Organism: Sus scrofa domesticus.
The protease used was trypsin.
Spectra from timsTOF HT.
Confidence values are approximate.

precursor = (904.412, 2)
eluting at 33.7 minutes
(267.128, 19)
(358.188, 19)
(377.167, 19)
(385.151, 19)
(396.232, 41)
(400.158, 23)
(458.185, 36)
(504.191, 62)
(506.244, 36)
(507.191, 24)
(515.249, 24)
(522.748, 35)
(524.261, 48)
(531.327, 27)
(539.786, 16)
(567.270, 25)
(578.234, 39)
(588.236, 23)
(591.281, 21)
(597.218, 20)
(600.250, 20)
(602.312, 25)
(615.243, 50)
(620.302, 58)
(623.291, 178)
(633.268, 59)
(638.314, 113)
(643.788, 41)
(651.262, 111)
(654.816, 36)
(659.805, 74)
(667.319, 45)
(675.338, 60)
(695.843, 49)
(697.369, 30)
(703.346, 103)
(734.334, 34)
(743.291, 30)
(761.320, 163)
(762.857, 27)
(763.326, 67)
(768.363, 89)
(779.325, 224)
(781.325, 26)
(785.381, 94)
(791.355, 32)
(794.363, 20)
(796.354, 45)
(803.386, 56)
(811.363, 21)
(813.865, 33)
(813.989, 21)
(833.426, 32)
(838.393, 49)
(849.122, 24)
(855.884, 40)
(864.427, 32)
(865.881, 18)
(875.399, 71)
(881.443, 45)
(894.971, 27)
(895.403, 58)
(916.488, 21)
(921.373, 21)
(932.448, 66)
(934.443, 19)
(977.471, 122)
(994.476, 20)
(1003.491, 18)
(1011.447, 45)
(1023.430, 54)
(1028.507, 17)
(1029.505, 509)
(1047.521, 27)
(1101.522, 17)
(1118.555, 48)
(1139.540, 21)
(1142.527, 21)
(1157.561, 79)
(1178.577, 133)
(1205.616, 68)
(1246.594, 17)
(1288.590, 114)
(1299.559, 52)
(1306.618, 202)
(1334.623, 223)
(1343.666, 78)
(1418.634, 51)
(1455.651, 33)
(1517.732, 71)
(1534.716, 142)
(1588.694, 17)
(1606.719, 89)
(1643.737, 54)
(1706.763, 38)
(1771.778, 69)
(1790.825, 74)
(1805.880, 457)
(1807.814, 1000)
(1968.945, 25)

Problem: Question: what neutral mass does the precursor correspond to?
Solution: The value is 1806.809 Da, the product of (m/z − 1.00728) and 2.

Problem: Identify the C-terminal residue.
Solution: F, that is, phenylalanine.

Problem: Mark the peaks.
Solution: y5 at 638.314 | y6 +F at 785.381 | y7 +F at 932.448 | y8 +P at 1029.505 | y8^2 at 515.249 | y9 +Q at 1157.561 | y14 at 1706.763 | b5 at 504.191 | b6 +F at 651.262 | b7 +Q at 779.325 | b9 +PF at 1023.430 | y5-H2O at 620.302 | y6-NH3 at 768.363 | y8-H2O^2 at 506.244 | y9-H2O at 1139.540 | y13-NH3 at 1588.694 | y13-H2O^2 at 794.363 | b7-H2O at 761.320 | precursor-H2O^2 at 895.403 | precursor at 1807.814

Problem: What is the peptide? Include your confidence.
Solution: TTADDFQPFFNEKTF, high

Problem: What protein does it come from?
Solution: Prothrombin (F2, Q19AZ8), residues 316 to 330 (other genes whose proteins hold it: 10).

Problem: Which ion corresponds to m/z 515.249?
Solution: Peak m/z 515.249 -> y8^2: the last 8 residues (PFFNEKTF), charge 2+.

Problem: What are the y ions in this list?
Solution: y5, y6, y7, y8, y9 and y14.